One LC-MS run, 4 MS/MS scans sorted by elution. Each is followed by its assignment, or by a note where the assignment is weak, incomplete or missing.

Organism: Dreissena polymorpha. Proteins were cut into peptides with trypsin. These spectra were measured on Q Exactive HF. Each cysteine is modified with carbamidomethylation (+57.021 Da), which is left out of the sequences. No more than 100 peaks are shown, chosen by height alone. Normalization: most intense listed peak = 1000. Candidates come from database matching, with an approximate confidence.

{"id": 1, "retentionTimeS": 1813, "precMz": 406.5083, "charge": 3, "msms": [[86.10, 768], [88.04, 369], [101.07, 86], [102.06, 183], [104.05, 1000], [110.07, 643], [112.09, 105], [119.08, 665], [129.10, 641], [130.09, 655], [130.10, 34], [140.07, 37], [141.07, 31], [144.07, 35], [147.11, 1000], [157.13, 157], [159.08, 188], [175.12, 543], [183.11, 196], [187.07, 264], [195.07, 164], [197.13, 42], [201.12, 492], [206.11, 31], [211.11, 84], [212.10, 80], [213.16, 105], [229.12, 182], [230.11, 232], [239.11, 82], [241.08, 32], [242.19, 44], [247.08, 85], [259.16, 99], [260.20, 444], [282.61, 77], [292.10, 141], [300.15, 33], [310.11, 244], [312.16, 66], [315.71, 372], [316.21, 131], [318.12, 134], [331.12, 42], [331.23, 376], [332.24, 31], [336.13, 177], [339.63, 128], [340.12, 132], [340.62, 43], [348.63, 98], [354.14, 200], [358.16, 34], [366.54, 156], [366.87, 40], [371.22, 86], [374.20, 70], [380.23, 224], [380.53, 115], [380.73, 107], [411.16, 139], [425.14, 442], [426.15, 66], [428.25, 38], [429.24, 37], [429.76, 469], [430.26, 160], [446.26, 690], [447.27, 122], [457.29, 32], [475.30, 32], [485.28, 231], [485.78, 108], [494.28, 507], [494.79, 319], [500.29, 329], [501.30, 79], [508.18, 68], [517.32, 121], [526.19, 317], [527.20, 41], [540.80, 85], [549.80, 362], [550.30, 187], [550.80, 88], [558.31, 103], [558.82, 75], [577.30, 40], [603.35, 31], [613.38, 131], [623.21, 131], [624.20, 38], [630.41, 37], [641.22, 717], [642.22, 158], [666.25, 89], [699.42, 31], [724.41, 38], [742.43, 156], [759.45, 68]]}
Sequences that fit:
1) DTHGDDMDALK (very strong)
Elemental formula: C48H76N14O21S; Backbone bonds with an ion: 8 of 10; Precursor neutral mass: 1216.503 Da; Stretches of unproven order: D1-H3
Peak annotations:
  86.10 imm(L/I)
  88.04 a1
  104.05 imm(M)
  110.07 imm(H)
  129.10 y1-H2O
  130.09 y1-NH3
  147.11 y1
  159.08 int(DA-CO)
  187.07 int(DA)
  239.11 int(TH)
  242.19 y2-H2O
  247.08 int(DM)
  260.20 y2
  300.15 int(DAL)
  310.11 int(HGD)
  331.23 y3
  332.24 y3 13C
  336.13 b3-H2O
  354.14 b3
  411.16 b4
  425.14 int(HGDD)
  426.15 int(HGDD) 13C
  428.25 y4-H2O
  429.24 y4-NH3
  446.26 y4
  447.27 y4 13C
  508.18 b5-H2O
  526.19 b5
  527.20 b5 13C
  577.30 y5
  623.21 b6-H2O
  641.22 b6
  642.22 b6 13C

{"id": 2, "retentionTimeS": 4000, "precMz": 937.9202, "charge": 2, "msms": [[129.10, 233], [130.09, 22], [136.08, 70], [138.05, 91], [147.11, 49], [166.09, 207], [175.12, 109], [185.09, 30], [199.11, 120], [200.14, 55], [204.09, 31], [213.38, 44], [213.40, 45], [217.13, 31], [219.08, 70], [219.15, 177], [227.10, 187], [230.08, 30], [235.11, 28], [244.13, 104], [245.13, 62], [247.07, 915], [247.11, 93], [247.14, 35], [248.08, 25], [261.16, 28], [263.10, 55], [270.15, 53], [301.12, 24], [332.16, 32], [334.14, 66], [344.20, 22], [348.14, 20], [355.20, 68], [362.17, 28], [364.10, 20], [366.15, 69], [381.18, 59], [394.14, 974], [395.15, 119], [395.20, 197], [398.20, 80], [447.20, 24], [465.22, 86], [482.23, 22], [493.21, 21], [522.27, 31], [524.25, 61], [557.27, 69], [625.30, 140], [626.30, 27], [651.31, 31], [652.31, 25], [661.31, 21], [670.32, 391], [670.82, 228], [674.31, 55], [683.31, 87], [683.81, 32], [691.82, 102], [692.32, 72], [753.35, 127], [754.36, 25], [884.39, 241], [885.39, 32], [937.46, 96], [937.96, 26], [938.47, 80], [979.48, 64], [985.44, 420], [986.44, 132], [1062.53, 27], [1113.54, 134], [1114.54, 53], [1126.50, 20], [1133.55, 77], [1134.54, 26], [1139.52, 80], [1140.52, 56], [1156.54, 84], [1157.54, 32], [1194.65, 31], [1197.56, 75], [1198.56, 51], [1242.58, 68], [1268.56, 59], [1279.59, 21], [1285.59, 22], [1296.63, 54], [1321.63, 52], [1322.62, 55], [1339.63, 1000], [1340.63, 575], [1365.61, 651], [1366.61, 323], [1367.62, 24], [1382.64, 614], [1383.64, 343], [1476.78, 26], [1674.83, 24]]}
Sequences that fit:
1) MDFVPEK(+43.01)TMQTEGYR (strong)
Elemental formula: C80H123N21O27S2; Backbone bonds with an ion: 12 of 14; Precursor neutral mass: 1873.826 Da; Stretches of unproven order: M1-D2, G13-Y14
Peak annotations:
  136.08 imm(Y)
  175.12 y1
  199.11 int(PE-CO)
  219.08 a2
  227.10 int(PE)
  235.11 int(DF-CO)
  247.07 b2
  248.08 b2 13C
  263.10 int(DF)
  344.20 int(FVP)
  362.17 int(DFV)
  366.15 a3
  394.14 b3
  395.15 b3 13C
  395.20 y3
  398.20 int(PEK(+43.01))
  465.22 a4
  493.21 b4
  524.25 y4
  625.30 y5
  626.30 y5 13C
  683.31 y11-NH3^2
  683.81 y11-NH3^2 13C
  691.82 y11^2
  692.32 y11^2 13C
  753.35 y6
  754.36 y6 13C
  884.39 y7
  885.39 y7 13C
  985.44 y8
  986.44 y8 13C
  1139.52 y9-NH3
  1140.52 y9-NH3 13C
  1156.54 y9
  1157.54 y9 13C
  1268.56 y10-NH3
  1285.59 y10
  1365.61 y11-NH3
  1366.61 y11-NH3 13C
  1367.62 y11-NH3 13C2
  1382.64 y11
  1383.64 y11 13C

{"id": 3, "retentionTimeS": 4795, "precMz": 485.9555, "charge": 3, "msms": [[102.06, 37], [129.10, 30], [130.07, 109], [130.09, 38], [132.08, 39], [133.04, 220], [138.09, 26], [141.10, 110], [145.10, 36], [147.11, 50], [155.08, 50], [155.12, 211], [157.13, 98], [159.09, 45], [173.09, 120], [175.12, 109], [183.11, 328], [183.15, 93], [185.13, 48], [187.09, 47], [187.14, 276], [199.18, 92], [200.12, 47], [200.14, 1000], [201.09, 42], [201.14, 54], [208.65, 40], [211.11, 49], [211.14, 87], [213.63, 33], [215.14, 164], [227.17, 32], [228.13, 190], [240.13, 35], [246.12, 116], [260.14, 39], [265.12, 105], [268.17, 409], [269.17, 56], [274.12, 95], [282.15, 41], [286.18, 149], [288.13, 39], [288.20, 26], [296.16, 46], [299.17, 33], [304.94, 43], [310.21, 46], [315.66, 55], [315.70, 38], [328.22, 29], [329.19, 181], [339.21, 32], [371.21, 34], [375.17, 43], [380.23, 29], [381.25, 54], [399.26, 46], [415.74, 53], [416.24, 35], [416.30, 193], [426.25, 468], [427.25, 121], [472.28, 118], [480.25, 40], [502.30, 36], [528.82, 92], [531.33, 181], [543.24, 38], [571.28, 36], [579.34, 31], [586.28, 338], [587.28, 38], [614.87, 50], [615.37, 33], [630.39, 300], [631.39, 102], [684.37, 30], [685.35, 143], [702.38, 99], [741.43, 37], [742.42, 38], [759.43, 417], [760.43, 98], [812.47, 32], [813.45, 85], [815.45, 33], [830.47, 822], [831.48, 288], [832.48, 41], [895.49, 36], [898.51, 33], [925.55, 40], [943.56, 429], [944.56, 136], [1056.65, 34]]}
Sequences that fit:
1) NLATLLAEVDRLK (moderate)
Precursor neutral mass: 1454.845 Da
Peak annotations:
  102.06 imm(E)
  129.10 y1-H2O
  130.09 y1-NH3
  145.10 int(AT-CO)
  147.11 y1
  155.08 int(AT-H2O)
  157.13 int(LA-CO)
  173.09 int(AT)
  185.13 int(LA)
  187.14 int(TL-CO)
  199.18 int(LL-CO)
  200.14 a2
  201.09 int(AE)
  201.14 a2 13C
  208.65 y3^2
  211.11 b2-NH3
  215.14 int(TL)
  227.17 int(LL)
  228.13 b2
  268.17 int(LAT-H2O)
  269.17 int(LAT-H2O) 13C
  282.15 b3-NH3
  286.18 int(LAT)
  299.17 b3
  310.21 int(TLL-H2O)
  315.70 y5^2
  328.22 int(TLL)
  371.21 y6-H2O^2
  380.23 y6^2
  399.26 int(LATL)
  415.74 y7^2
  416.24 y7^2 13C
  416.30 y3
  472.28 y8^2
  528.82 y9^2
  531.33 y4
  579.34 y10^2
  614.87 y11^2
  615.37 y11^2 13C
  630.39 y5
  741.43 y6-H2O
  742.42 y6-NH3
  759.43 y6
  760.43 y6 13C
  812.47 y7-H2O
  813.45 y7-NH3
  830.47 y7
  831.48 y7 13C
  832.48 y7 13C2
  925.55 b9
  943.56 y8
  944.56 y8 13C
  1056.65 y9

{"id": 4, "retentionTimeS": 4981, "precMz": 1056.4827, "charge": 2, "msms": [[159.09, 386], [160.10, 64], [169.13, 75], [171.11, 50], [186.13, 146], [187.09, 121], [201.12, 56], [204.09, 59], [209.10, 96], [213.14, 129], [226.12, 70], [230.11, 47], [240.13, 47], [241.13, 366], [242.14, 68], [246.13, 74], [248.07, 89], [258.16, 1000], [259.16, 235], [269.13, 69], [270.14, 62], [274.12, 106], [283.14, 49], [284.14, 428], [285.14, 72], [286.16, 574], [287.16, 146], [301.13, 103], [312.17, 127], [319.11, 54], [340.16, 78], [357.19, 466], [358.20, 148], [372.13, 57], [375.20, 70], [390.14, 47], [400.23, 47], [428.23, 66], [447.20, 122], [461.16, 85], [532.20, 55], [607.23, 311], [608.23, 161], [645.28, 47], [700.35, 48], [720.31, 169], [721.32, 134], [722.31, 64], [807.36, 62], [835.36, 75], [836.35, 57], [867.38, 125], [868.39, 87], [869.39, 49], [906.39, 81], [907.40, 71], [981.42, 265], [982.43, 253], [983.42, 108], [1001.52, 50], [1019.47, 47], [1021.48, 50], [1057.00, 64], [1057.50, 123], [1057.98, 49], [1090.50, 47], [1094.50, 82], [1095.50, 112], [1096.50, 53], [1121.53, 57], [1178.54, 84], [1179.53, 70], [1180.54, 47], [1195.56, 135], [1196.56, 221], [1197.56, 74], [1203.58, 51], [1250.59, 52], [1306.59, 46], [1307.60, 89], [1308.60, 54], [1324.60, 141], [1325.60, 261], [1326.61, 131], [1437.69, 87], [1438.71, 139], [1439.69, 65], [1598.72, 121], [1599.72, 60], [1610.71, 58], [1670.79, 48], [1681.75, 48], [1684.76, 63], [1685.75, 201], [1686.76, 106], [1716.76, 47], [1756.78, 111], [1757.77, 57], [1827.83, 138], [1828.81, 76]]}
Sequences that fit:
1) WVAASCIETINFLCYHAG (moderate)
Precursor neutral mass: 2110.951 Da
Peak annotations:
  159.09 imm(W)
  160.10 imm(W) 13C
  171.11 int(VA)
  209.10 int(HA)
  230.11 int(AAS)
  246.13 int(CI-CO)
  248.07 int(SC)
  258.16 a2
  259.16 a2 13C
  274.12 int(CI)
  284.14 y3
  285.14 y3 13C
  286.16 b2
  287.16 b2 13C
  301.13 int(YH)
  319.11 int(ASC)
  357.19 b3
  358.20 b3 13C
  375.20 int(INF)
  390.14 int(AASC)
  400.23 a4
  428.23 b4
  447.20 y4
  461.16 int(CYH)
  532.20 int(CYHA)
  607.23 y5
  608.23 y5 13C
  720.31 y6
  721.32 y6 13C
  722.31 y6 13C2
  867.38 y7
  981.42 y8
  982.43 y8 13C
  983.42 y8 13C2
  1094.50 y9
  1095.50 y9 13C
  1096.50 y9 13C2
  1178.54 y10-NH3
  1195.56 y10
  1306.59 y11-H2O
  1324.60 y11
  1437.69 y12
  1684.76 y14